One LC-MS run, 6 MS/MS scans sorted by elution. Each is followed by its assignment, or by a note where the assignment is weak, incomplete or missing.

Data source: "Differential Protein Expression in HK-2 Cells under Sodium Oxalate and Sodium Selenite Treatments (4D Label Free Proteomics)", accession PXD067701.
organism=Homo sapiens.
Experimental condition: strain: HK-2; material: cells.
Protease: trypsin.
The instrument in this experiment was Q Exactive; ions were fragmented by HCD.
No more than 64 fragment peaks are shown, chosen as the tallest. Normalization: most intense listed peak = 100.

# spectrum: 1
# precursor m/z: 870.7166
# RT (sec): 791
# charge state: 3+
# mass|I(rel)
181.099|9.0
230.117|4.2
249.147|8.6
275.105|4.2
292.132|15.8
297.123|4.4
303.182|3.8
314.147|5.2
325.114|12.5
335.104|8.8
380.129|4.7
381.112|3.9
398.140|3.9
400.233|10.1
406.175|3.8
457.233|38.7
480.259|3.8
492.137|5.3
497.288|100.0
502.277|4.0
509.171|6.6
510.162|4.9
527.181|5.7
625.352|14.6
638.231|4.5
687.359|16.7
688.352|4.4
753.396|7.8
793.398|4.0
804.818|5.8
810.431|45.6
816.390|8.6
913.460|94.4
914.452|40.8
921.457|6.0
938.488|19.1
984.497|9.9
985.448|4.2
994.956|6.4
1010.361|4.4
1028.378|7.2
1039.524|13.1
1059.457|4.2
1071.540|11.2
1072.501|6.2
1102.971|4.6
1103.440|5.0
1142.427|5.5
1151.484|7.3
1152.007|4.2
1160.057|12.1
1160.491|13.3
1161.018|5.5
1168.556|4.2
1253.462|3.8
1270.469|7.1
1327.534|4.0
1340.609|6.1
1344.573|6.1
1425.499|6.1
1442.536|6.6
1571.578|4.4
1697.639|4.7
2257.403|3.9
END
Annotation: 303.182 y2+ | 400.233 y3+ | 497.288 y4+ | 249.147 y4++ | 625.352 y5+ | 753.396 y6+ | 810.431 y7+ | 938.488 y8+ | 1039.524 y9+ | 1168.556 y10+ | 1340.609 y12+ | 527.181 b5+ | 1028.378 b9+ | 1142.427 b10+ | 1270.469 b11+ | 1442.536 b13+ | 1571.578 b14+ | 480.259 y4-NH3+ | 793.398 y7-NH3+ | 921.457 y8-NH3+ | 509.171 b5-H2O+ | 1010.361 b9-H2O+ | 1253.462 b11-NH3+ | 1425.499 b13-NH3+ | 314.147 int(QGQ)
Peptide: ED[Dehydrated]GNEEDKENQGDETQGQQPPQR (weak, 55%); alternatively E[Dehydrated]DGNEEDKENQGDETQGQQPPQR (very weak, 25%); alternatively something unlisted (very weak, 20%)
Positional isomers that this scan does not fully resolve.
Neutral mass: 2609.128 Da

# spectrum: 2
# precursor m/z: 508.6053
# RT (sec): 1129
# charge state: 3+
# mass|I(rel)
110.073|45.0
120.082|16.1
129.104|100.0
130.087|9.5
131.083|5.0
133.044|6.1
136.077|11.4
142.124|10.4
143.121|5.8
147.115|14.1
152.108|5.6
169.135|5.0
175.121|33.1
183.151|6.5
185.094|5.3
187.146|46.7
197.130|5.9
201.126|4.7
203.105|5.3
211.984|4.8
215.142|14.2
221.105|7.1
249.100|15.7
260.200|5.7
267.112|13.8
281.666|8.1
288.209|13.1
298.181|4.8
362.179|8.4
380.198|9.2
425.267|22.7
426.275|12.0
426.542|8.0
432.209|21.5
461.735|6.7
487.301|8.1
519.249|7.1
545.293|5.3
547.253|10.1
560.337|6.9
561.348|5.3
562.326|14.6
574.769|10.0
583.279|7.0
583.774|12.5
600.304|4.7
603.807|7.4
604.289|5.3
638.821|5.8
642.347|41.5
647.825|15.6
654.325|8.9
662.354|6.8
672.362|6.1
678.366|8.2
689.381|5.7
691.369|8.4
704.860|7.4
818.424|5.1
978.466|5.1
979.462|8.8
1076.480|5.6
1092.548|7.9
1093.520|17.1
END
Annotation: 175.121 y1+ | 432.209 y3+ | 545.293 y4+ | 642.347 y5+ | 267.112 b2+ | 380.198 b3+ | 249.100 b2-H2O+ | 110.073 immonium H | 133.044 immonium C(cam)
Peptide: EHILC[Carbamidomethyl]TKPLPC[Carbamidomethyl]R (very strong, 99%)
Modified residues: carbamidomethylation on C5 and carbamidomethylation on C11; Elemental formula: C65H110N20O18S2; Matched intensity: 24%; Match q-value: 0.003; From protein: Nuclear pore complex protein Nup88 (NUP88, Q99567); Neutral mass: 1522.794 Da; Peptide ends: one end was not made by the enzyme

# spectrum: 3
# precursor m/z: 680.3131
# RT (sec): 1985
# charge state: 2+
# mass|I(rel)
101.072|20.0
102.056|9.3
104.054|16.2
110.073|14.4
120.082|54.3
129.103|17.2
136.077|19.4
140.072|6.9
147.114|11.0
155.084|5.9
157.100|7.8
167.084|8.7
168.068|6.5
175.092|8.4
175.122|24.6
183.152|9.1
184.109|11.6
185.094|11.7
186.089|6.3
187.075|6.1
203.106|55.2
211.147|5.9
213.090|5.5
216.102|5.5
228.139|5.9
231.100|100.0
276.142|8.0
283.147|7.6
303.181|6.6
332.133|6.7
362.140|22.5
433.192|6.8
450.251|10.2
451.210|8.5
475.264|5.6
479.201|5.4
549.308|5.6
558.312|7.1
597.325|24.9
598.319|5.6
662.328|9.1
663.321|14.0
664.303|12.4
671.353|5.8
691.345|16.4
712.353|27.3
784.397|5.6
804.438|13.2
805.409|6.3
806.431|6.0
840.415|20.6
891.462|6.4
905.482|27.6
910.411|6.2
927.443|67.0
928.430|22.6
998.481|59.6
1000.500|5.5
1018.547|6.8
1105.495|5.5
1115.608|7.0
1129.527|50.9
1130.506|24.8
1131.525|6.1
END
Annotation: 175.122 y1+ | 303.181 y2+ | 450.251 y3+ | 597.325 y4+ | 712.353 y5+ | 840.415 y6+ | 927.443 y7+ | 998.481 y8+ | 1129.527 y9+ | 231.100 b2+ | 362.140 b3+ | 910.411 y7-NH3+ | 213.090 b2-H2O+ | 203.106 a2+ | 216.102 int(SQ) | 332.133 int(EMA) | 101.072 immonium Q | 102.056 immonium E | 104.054 immonium M | 120.082 immonium F
Peptide: TEMASQDFFQR (very strong, 99%)
Modified residues: none; Elemental formula: C58H86N16O20S; Matched intensity: 58%; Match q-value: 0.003; From protein: AP-2 complex subunit alpha-2 (AP2A2, O94973); Neutral mass: 1358.612 Da; Peptide ends: one end was not made by the enzyme

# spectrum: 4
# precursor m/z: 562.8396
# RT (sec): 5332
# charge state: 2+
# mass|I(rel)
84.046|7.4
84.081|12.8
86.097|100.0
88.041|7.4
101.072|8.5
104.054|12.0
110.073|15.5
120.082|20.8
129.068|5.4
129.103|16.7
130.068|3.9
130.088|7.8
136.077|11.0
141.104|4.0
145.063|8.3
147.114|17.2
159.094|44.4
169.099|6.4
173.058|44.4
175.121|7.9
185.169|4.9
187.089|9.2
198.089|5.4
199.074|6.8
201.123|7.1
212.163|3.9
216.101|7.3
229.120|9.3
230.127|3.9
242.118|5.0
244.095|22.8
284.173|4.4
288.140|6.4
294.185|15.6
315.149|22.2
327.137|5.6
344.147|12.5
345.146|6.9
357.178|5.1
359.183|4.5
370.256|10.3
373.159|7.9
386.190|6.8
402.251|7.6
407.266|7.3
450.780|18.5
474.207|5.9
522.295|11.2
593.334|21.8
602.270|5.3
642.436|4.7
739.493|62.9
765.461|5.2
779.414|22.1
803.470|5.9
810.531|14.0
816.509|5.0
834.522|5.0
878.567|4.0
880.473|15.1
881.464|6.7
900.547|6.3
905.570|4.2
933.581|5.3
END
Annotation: 175.121 y1+ | 642.436 y6+ | 739.493 y7+ | 810.531 y8+ | 129.068 b2+ | 315.149 b3+ | 386.190 b4+ | 101.072 a2+ | 86.097 immonium L/I | 159.094 immonium W
Peptide: GAWAPAVALLR (very strong, 99%)
Modified residues: none; Elemental formula: C53H85N15O12; Matched intensity: 35%; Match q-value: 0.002; From protein: Prolyl 3-hydroxylase 3 (P3H3, Q8IVL6); Neutral mass: 1123.665 Da; Peptide ends: one end was not made by the enzyme

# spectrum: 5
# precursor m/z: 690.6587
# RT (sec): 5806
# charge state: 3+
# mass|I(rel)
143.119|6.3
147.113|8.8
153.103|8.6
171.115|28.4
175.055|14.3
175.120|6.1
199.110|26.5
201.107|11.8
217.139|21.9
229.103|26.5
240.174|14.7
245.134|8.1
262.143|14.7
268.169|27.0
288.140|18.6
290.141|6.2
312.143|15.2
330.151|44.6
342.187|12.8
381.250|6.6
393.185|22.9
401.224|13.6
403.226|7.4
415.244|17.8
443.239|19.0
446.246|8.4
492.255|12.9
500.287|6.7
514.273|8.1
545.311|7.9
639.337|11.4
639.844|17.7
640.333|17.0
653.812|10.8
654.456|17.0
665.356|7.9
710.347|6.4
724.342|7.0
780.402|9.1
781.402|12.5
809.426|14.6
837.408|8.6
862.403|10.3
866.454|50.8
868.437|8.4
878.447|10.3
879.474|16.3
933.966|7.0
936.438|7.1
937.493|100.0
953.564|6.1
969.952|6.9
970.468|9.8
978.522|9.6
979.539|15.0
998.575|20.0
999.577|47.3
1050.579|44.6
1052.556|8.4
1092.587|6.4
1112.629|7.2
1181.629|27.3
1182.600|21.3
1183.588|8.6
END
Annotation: 175.120 y1+ | 665.356 y5+ | 780.402 y6+ | 837.408 y7+ | 724.342 y12++ | 862.403 y14++ | 969.952 y16++
Peptide: MSQYLESMQIGDTIEFR plus a sodium ion in place of a proton (+21.982 Da), site not determined (weak, 40%); alternatively something unlisted (weak, 60%)
Neutral mass: 2068.954 Da

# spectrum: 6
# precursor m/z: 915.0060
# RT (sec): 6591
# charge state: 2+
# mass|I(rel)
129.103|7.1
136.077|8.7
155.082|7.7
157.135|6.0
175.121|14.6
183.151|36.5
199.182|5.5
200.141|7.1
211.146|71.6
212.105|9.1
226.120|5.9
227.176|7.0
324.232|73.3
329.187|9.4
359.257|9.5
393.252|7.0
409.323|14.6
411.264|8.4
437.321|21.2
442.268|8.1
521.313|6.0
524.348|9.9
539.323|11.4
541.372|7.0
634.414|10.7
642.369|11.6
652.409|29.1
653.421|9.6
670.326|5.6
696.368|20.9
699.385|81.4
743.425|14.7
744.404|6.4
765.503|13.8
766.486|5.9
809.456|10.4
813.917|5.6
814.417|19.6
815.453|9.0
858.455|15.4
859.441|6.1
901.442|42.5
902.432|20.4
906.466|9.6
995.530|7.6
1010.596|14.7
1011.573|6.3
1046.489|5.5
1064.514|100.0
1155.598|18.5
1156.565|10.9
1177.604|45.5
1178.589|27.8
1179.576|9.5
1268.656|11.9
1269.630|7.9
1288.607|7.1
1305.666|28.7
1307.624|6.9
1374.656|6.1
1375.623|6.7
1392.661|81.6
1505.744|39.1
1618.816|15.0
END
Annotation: 175.121 y1+ | 642.369 y6+ | 699.385 y7+ | 814.417 y8+ | 901.442 y9+ | 1064.514 y10+ | 1177.604 y11+ | 1305.666 y12+ | 1392.661 y13+ | 1505.744 y14+ | 1618.816 y15+ | 858.455 y16++ | 211.146 b2+ | 324.232 b3+ | 437.321 b4+ | 524.348 b5+ | 652.409 b6+ | 765.503 b7+ | 1046.489 y10-H2O+ | 1288.607 y12-NH3+ | 1374.656 y13-H2O+ | 1375.623 y13-NH3+ | 183.151 a2+ | 409.323 a4+ | 906.466 precursor-NH3++ | 155.082 int(GP) | 199.182 int(IL-CO) | 212.105 int(GPG) | 227.176 int(IL) | 329.187 int(LSQ) | 411.264 int(PILS) | 442.268 int(ILSQ) | 539.323 int(PILSQ) | 136.077 immonium Y
Peptide: LPILSQIYSDGPGEALR (very strong, 99%)
Modified residues: none; Elemental formula: C82H133N21O26; Matched intensity: 74%; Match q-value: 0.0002; From protein: ATP-dependent RNA helicase DDX3X (DDX3X, O00571); Neutral mass: 1827.997 Da; Peptide ends: one end was not made by the enzyme